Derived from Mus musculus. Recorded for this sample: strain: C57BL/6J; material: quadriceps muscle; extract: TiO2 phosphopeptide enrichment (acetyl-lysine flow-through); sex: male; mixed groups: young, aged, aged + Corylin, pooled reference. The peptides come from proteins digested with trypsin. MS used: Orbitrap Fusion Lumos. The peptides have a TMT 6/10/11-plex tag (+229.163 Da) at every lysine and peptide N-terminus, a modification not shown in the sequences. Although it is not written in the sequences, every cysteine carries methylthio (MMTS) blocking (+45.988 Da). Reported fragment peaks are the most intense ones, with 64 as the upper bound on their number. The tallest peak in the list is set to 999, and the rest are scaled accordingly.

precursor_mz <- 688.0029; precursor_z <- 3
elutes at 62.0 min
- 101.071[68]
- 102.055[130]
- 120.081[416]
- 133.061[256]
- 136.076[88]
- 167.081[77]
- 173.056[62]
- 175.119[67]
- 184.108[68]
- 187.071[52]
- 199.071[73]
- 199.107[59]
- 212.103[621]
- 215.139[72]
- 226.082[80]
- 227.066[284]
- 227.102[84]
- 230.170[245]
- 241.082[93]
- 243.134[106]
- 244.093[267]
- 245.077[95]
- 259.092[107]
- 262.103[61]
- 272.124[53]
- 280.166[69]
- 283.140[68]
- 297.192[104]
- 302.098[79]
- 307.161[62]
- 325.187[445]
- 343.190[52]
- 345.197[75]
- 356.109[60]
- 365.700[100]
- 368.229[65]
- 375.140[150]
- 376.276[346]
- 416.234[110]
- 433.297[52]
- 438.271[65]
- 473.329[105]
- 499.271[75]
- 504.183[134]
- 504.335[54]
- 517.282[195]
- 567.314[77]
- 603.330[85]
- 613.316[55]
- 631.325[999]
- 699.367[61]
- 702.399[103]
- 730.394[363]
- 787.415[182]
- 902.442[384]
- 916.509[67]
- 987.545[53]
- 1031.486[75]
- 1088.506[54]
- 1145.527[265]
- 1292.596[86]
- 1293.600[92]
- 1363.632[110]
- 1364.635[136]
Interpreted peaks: y1+ +N (133.061) | y2+ +E (262.103) | y6+ (699.367) | b1+ +D (345.197) | b2+ +A (416.234) | b3+ +T (517.282) | b4+ +N (631.325) | b5+ +V (730.394) | b6+ +G (787.415) | b7+ +D (902.442) | b8+ +E (1031.486) | b9+ +G (1088.506) | b10+ +G (1145.527) | b11+ +F (1292.596) | b12+ +A (1363.632) | y2-H2O+ (244.093) | y2-NH3+ (245.077) | b3-H2O+ (499.271) | b4-H2O+ (613.316) | a4+ (603.330) | a5+ (702.399) | int. GD (173.056) | int. PN-CO (184.108) | int. EG (187.071) | int. PN (212.103) | int. LE-CO (215.139) | int. LE (243.134) | int. VGD (272.124) | int. APN (283.140) | int. GDE (302.098) | int. PNI (325.187) | int. PNIL (438.271) | int. PNILE (567.314) | imm. E (102.055) | imm. F (120.081) | whole tag (230.170) | b11+ iso1 (1293.600) | b12+ iso1 (1364.635)
Peptide: DATNVGDEGGFAPNILEN
P(correct): 99%
Modified residues: only the fixed ones | Calculated mass: 2060.9854 Da | Intensity explained: 73% | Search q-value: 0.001 | Observed mass: 2060.987 Da | Residues the ladder does not order: P13-L16